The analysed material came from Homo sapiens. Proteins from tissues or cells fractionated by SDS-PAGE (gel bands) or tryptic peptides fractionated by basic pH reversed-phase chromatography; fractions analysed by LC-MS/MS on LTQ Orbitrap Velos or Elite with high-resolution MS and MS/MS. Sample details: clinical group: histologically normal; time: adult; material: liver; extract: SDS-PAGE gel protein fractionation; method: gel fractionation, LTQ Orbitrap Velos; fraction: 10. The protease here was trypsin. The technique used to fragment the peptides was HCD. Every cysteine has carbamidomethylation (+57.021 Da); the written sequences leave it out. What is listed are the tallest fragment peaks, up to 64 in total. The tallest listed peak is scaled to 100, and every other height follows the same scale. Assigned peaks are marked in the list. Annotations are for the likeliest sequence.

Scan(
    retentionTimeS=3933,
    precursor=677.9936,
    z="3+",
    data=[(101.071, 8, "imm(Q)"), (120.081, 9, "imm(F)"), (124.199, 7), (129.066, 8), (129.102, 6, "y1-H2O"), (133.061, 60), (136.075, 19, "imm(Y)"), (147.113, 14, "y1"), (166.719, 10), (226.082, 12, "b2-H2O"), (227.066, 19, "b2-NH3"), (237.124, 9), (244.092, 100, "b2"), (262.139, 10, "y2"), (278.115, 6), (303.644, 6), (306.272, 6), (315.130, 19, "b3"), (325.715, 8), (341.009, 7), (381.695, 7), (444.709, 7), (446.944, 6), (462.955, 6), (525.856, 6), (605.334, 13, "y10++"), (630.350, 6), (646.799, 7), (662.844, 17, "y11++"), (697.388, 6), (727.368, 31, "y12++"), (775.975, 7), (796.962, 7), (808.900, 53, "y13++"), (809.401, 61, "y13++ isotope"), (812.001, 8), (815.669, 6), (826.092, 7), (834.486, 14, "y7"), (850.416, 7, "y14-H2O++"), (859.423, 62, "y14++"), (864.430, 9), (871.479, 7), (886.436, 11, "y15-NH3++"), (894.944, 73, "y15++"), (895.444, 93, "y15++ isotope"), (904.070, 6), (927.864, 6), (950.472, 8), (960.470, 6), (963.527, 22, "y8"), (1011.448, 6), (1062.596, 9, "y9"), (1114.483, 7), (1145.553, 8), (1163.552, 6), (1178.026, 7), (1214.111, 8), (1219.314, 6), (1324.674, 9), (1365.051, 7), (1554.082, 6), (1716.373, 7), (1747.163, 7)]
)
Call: DQATYEDFVEGLRVFDK, confident, 99%
Mods: none
Molecular formula: C91H134N22O31
Monoisotopic mass: 2030.9585 Da
Precursor error: +0.2 ppm
Bond coverage: 11 of 16
Residues whose order the peaks leave open: D1-Q2, G11-F15